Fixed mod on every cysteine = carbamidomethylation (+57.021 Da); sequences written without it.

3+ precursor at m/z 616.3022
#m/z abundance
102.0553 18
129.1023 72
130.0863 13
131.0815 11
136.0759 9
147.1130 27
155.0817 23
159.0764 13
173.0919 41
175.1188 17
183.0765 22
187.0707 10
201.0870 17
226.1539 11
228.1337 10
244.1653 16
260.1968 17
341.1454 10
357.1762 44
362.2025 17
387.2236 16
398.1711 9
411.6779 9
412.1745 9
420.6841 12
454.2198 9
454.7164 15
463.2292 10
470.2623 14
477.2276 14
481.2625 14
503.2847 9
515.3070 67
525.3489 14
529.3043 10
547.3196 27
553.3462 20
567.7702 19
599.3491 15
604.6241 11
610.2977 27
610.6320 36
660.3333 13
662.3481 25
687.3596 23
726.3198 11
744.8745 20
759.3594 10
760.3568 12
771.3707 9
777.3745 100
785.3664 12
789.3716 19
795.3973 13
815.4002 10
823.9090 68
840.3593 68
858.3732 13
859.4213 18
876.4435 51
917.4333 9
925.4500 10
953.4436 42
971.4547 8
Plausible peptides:
* EAGTDNRNIVDDGKSQK [99%]
From protein: tRNA (adenine(58)-N(1))-methyltransferase non-catalytic subunit TRM6 (TRMT6, Q9UJA5)
Species: Homo sapiens
Neutral mass: 1845.885 Da
Annotated peaks: 147.1130 y1+; 362.2025 y3+; 547.3196 y5+; 662.3481 y6+; 777.3745 y7+; 876.4435 y8+; 687.3596 y12++; 744.8745 y13++; 795.3973 y14++; 823.9090 y15++; 859.4213 y16++; 201.0870 b2+; 858.3732 b8+; 971.4547 b9+; 129.1023 y1-H2O+; 130.0863 y1-NH3+; 529.3043 y5-H2O+; 759.3594 y7-H2O+; 815.4002 y15-NH3++; 183.0765 b2-H2O+; 341.1454 b4-H2O+; 726.3198 b7-H2O+; 840.3593 b8-H2O+; 420.6841 b8-H2O++; 953.4436 b9-H2O+; 477.2276 b9-H2O++; 102.0553 a1+; 173.0919 a2+; 610.2977 precursor-H2O+++; 610.6320 precursor-NH3+++; 131.0815 internal-GT-CO; 159.0764 internal-GT; 228.1337 internal-NI

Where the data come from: Source species: Homo sapiens. Sample details: strain: HCC1937; material: cells; extract: HLA class I bound peptides (immunoprecipitation); method: Q Exactive. For these spectra the fragmentation method was HCD.